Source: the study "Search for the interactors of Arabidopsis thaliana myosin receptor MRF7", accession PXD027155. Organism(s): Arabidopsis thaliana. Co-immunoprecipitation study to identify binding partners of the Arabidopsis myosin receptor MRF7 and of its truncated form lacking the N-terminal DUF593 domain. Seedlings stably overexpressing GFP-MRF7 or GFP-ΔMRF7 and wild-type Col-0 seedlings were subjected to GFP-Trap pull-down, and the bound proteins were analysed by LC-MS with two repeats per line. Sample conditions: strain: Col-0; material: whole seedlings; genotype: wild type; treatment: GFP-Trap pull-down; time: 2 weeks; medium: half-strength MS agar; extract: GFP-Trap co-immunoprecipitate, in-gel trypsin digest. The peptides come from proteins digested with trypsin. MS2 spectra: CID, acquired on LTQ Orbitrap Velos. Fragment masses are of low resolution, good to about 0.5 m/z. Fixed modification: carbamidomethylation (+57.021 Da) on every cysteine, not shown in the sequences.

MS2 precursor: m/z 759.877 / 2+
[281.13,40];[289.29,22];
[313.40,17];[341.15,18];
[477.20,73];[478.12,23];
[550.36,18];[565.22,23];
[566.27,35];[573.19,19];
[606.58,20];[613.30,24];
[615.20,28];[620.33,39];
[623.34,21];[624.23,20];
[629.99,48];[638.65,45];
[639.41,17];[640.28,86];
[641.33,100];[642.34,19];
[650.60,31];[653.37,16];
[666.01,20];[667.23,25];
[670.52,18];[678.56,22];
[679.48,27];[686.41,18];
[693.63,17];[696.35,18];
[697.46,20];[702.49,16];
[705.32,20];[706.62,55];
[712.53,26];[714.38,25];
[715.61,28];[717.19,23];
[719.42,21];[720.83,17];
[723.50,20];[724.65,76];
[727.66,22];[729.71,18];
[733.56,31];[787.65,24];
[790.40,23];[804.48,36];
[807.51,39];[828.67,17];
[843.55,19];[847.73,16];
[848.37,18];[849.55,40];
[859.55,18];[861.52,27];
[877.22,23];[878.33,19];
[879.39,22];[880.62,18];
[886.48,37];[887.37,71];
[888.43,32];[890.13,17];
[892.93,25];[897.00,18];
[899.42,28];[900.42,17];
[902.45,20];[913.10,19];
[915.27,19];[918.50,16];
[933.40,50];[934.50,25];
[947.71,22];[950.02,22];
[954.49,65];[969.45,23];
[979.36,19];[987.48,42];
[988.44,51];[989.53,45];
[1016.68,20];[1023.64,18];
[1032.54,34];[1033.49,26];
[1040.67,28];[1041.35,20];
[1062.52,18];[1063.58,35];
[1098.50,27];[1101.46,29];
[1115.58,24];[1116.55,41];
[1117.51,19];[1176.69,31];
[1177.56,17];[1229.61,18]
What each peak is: y3 +AAK (289.29) | y5 +NY (566.27) | y6 +I (679.48) | y7 +Q (807.51) | y8 +F (954.49) | y9 +M[+15.9949] (1101.46) | y10 +Q (1229.61) | y12++ +FA (724.65) | b5 (565.22)
Sequences that fit:
1. AFAQM[+15.9949]FQINYAAK (probable)
Mods: oxidation on M5; Monoisotopic mass: 1517.7337 Da; Matched intensity: 12%; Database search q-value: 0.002; Observed mass: 1517.739 Da; Order not shown by the fragments: F2-A3, N9-Y10, A11-K13